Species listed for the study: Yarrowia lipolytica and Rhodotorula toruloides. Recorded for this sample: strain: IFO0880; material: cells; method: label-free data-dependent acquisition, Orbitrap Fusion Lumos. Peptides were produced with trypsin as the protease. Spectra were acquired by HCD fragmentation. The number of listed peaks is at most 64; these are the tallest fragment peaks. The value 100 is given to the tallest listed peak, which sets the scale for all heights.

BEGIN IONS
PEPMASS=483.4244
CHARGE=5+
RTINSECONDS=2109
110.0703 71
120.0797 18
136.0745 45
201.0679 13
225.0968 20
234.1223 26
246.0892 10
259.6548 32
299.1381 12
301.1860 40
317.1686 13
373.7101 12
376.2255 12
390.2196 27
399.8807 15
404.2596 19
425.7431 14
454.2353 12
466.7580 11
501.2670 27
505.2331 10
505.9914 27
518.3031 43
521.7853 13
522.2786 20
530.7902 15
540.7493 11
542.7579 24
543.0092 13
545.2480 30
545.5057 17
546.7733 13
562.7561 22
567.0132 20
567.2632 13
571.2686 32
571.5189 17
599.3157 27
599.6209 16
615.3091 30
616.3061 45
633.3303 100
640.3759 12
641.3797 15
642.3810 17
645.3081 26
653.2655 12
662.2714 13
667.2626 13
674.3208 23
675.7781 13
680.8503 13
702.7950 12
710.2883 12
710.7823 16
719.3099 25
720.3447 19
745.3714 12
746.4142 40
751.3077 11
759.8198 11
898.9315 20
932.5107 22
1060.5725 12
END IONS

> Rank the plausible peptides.
MNFSHGSYEYHQSVIDNTRK
Confidence: 99%

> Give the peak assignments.
110.0703 [H immonium], 120.0797 [F immonium], 136.0745 [Y immonium], 225.0968 [internal SH], 246.0892 [b2], 259.6548 [y4 2+], 317.1686 [y5 2+], 373.7101 [y6 2+], 399.8807 [y10 3+], 404.2596 [y3], 454.2353 [y11 3+], 466.7580 [y8 2+], 518.3031 [y4], 521.7853 [y9-H2O 2+], 522.2786 [y9-NH3 2+], 530.7902 [y9 2+], 599.3157 [y10 2+], 599.6209 [y15 3+], 616.3061 [y5-NH3], 633.3303 [y5], 645.3081 [y16 3+], 674.3208 [y17 3+], 680.8503 [y11 2+], 745.3714 [y12 2+], 746.4142 [y6], 898.9315 [y15 2+], 932.5107 [y8], 1060.5725 [y9]

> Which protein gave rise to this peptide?
Pyruvate kinase (Rt10032_c21g6476, A0A511KQ11, Rhodotorula toruloides), residues 105 to 124; it is shared, with other genes numbering 2.

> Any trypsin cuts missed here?
The count is 1, after R19.